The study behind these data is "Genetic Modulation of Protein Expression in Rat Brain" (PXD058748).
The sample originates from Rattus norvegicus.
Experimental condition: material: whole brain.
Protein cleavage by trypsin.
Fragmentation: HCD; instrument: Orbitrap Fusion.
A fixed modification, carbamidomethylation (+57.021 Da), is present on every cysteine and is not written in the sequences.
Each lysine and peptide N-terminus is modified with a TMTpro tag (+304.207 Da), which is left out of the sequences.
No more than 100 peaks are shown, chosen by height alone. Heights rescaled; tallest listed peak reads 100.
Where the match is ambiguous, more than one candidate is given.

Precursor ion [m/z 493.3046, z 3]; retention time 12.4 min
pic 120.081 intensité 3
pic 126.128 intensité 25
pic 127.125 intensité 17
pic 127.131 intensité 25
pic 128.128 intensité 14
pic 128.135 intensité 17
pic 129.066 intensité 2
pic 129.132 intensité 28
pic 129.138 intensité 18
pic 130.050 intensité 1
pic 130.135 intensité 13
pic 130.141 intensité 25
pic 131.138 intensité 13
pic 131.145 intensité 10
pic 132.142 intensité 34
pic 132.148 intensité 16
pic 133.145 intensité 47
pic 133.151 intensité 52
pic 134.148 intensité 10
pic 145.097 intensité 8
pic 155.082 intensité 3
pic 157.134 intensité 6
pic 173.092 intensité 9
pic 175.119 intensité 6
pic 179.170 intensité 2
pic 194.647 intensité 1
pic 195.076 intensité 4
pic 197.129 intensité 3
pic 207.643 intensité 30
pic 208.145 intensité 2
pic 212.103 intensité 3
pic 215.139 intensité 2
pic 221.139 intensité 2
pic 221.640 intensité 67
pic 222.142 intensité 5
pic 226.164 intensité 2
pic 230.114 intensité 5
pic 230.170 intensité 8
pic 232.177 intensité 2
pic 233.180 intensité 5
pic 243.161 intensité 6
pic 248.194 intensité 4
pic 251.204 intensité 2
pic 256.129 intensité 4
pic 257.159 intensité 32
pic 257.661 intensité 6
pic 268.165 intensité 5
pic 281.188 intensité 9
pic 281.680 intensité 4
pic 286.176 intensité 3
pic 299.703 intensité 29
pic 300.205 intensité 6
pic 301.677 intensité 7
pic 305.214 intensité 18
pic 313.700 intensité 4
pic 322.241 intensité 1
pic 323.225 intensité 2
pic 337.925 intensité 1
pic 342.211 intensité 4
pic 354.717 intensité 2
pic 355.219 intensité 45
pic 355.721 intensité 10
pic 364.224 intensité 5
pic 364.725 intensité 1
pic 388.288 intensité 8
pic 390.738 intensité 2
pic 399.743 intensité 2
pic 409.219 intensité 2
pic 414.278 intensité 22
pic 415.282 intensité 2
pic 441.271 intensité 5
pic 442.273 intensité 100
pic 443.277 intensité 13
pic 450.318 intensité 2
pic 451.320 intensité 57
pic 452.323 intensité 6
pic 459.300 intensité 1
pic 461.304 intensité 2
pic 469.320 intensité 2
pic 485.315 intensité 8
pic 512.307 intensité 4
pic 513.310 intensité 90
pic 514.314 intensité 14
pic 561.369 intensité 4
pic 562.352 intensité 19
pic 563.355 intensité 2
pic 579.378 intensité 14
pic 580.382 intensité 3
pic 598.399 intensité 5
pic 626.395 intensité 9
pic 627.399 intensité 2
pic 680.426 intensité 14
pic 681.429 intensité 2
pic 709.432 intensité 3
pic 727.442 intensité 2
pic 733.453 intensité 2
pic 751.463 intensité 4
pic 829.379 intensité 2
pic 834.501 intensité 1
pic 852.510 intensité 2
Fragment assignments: y1 +K 451.320; y1^2 226.164; y2 +Q 579.378; y5 +SSV 852.510; b1 +H 442.273; b1^2 221.640; b2 +A 513.310; b2^2 257.159; b3 +L 626.395; b3^2 313.700; y2-18 561.369; y2-17 562.352; y2-17^2 281.680; y5-18 834.501; a1 414.278; a2 485.315; a3 598.399; tag ion 305.214; reporter ion 126.128; reporter ion 127.125; reporter ion 127.131; reporter ion 128.128; reporter ion 128.135; reporter ion 129.132; reporter ion 129.138; reporter ion 130.135; reporter ion 130.141; reporter ion 131.138; reporter ion 131.145; reporter ion 132.142; reporter ion 132.148; reporter ion 133.145; reporter ion 133.151; reporter ion 134.148; b1^2+i 222.142; b2^2+i 257.661; a1+i 415.282; b1+i 443.277; y1+i 452.323; b2+i 514.314; y2-17+i 563.355; y2+i 580.382; b3+i 627.399
Sequence: HALSSVQK
Conf.: good, 90%
PTMs: only the fixed ones
Monoisotopic mass: 1476.8910 Da
Precursor error: +0.7 ppm
Explained intensity: 74%
Measured neutral mass: 1476.892 Da